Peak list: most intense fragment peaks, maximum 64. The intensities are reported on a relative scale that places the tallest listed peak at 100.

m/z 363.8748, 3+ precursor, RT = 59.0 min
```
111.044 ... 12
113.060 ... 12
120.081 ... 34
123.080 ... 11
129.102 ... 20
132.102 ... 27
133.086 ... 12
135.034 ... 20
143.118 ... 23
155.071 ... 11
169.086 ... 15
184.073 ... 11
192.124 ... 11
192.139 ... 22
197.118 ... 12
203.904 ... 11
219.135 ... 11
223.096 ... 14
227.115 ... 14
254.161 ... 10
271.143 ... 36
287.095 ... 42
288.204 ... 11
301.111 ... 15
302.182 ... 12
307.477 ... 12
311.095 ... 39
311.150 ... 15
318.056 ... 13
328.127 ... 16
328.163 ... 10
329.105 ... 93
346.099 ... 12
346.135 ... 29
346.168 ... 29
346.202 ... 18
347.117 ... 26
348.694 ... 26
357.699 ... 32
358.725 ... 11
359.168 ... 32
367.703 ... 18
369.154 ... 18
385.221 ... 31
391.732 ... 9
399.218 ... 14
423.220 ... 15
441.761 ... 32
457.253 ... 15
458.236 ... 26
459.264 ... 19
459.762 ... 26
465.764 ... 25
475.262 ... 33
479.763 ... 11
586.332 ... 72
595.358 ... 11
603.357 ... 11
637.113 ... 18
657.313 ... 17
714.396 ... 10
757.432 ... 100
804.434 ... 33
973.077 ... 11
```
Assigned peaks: 132.10 = y1, 227.12 = b2-NH3, 348.69 = b6-H2O^2, 357.70 = b6^2, 359.17 = b3, 423.22 = b7^2, 458.24 = b4, 479.76 = b8^2, 586.33 = b5, 714.40 = b6
Suggested sequence: SRDVKQMLL
Confidence in the match: 99%
Theoretical neutral mass: 1088.6012 Da | Precursor error: +1.2 ppm | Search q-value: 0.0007 | Protein: Polyadenylate-binding protein-interacting protein 1 (PAIP1, Q9H074) | Taxon: Homo sapiens | Neutral mass: 1088.603 Da | Residues whose order the peaks leave open: S1-D3

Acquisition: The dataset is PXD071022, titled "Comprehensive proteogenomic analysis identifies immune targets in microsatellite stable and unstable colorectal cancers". The biological material was derived from Homo sapiens. Conditions of this sample: material: primary tumor tissue (colon); clinical group: colorectal adenocarcinoma; extract: HLA class I peptides (W6/32 immunoprecipitation). Protease treatment was omitted before the peptides were measured. Which instrument? Orbitrap Ascend.